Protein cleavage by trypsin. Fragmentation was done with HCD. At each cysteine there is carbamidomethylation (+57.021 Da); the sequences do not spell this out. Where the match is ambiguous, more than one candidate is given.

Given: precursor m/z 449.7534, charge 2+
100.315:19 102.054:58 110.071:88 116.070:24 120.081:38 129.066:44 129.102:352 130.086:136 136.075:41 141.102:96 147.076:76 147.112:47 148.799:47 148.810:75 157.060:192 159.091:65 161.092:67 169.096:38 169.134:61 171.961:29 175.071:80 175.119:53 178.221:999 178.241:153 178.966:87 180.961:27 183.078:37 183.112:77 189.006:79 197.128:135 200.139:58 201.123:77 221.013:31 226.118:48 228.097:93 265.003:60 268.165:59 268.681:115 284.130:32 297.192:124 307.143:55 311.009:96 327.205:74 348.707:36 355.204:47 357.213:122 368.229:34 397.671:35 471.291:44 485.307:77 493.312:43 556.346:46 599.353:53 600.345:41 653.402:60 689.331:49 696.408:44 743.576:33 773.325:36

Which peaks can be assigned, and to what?
y2+ 161.09
y4+ 357.21
y5+ 485.31
y6+ 556.35
y7+ 653.40
y7++ 327.21
b2+ 175.07
b2-H2O+ 157.06
b3-H2O+ 228.10
a2+ 147.08

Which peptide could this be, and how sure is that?
SSAPAKPVAA (prob. 99%)

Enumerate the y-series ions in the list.
y2, y4, y5, y6 and y7.

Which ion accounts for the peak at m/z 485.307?
The annotation at m/z 485.307 is y5+, which stands for the last 5 residues (KPVAA), charge 1+.

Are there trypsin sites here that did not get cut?
No.

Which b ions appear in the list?
b2.